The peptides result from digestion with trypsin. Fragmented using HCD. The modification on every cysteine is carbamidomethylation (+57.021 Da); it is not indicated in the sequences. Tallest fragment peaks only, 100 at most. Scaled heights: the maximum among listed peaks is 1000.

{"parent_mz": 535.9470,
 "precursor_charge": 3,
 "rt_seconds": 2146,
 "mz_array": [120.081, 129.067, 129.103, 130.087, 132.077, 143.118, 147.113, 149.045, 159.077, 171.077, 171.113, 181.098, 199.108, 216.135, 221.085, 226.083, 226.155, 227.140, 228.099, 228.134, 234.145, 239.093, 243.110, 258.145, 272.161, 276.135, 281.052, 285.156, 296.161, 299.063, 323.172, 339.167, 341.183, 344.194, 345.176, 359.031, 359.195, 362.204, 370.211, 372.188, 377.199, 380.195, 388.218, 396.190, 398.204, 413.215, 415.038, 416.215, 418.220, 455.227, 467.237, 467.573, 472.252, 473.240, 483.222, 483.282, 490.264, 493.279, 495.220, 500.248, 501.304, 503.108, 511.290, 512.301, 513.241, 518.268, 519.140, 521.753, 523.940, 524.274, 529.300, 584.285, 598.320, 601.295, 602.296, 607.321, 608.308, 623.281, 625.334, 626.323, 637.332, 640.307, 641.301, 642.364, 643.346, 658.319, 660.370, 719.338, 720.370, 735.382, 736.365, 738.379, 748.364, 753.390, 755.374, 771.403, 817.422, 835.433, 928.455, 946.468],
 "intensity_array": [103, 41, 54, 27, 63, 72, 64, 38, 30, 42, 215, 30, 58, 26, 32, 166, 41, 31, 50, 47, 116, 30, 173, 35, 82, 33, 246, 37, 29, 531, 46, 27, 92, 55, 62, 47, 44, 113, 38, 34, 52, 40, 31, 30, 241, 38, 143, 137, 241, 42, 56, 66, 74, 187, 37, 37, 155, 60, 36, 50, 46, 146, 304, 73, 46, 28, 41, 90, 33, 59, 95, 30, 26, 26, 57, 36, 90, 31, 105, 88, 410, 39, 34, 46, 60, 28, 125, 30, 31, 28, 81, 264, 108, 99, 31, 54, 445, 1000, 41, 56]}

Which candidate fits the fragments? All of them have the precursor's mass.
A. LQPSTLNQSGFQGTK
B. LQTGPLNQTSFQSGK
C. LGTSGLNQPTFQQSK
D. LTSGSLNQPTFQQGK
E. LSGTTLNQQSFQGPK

Which one? C, LGTSGLNQPTFQQSK. Matched fragment ions of the b and y series: 2 for A, 1 for B, 15 for C, 5 for D and 3 for E.

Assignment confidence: very high, 99%
Fragment assignments:
m/z 120.081: immonium F
m/z 129.103: y1-H2O
m/z 130.087: y1-NH3
m/z 143.118: a2
m/z 147.113: y1
m/z 159.077: int GT
m/z 171.113: b2
m/z 181.098: int PT-H2O
m/z 199.108: int PT
m/z 216.135: y2-H2O
m/z 228.134: int LN
m/z 234.145: y2
m/z 243.110: int NQ
m/z 258.145: int SGL
m/z 272.161: b3
m/z 276.135: int FQ
m/z 285.156: int GLN
m/z 341.183: b4-H2O
m/z 344.194: y3-H2O
m/z 345.176: y3-NH3
m/z 359.195: b4
m/z 362.204: y3
m/z 372.188: int SGLN
m/z 388.218: a5
m/z 398.204: b5-H2O
m/z 413.215: int GLNQ
m/z 416.215: b5
m/z 418.220: y7++
m/z 472.252: y4-H2O
m/z 473.240: y4-NH3
m/z 490.264: y4
m/z 501.304: a6
m/z 511.290: b6-H2O
m/z 529.300: b6
m/z 602.296: int PTFQQ
m/z 625.334: b7-H2O
m/z 637.332: y5
m/z 643.346: b7
m/z 720.370: y6-H2O
m/z 738.379: y6
m/z 753.390: b8-H2O
m/z 771.403: b8
m/z 817.422: y7-H2O
m/z 835.433: y7
m/z 946.468: y8-NH3